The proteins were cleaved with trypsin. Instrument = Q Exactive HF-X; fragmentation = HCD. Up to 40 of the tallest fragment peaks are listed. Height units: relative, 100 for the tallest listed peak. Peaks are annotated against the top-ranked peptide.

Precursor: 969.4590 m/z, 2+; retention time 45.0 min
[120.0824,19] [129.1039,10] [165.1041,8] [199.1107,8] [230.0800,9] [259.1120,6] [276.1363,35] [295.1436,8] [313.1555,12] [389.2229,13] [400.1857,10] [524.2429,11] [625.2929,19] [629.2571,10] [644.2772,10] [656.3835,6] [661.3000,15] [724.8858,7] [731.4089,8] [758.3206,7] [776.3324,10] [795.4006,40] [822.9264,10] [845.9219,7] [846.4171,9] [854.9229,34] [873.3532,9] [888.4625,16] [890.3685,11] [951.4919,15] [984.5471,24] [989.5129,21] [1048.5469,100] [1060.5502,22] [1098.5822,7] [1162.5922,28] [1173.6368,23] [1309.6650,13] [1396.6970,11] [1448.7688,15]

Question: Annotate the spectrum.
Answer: 524.2429 is y4, 625.2929 is y5 +T, 795.4006 is y7 +GL, 951.4919 is y9 +GV, 1048.5469 is y10 +P, 1162.5922 is y11 +N, 1309.6650 is y12 +F, 1396.6970 is y13 +S, 854.9229 is y16^2+ +PTN, 230.0800 is b2 +ND, 629.2571 is b6, 776.3324 is b7 +F, 890.3685 is b8 +N, 129.1039 is y1-H2O, 984.5471 is y10-CH4SO, 822.9264 is y16-CH4SO^2+, 845.9219 is y16-H2O^2+, 846.4171 is y16-NH3^2+, 758.3206 is b7-H2O, 873.3532 is b8-NH3, 199.1107 is int PT, 295.1436 is int PTN-H2O, 313.1555 is int PTN, 400.1857 is int PTNS, 661.3000 is int PTNSFN, 120.0824 is imm(F)

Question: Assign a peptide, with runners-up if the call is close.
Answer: NDPTNSFNPGVGLTTM[Oxidation]EK [0.99]

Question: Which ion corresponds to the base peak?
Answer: That's y10 at m/z 1048.5469, in other words the last 10 residues (PGVGLTTMEK), charge 1+.

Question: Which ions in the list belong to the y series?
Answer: y4, y5, y7, y9, y10, y11, y12, y13 and y16.

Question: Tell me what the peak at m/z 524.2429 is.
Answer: Peak at m/z 524.2429, assigned y4: the last 4 residues (TMEK), charge 1+.

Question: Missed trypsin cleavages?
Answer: There are none.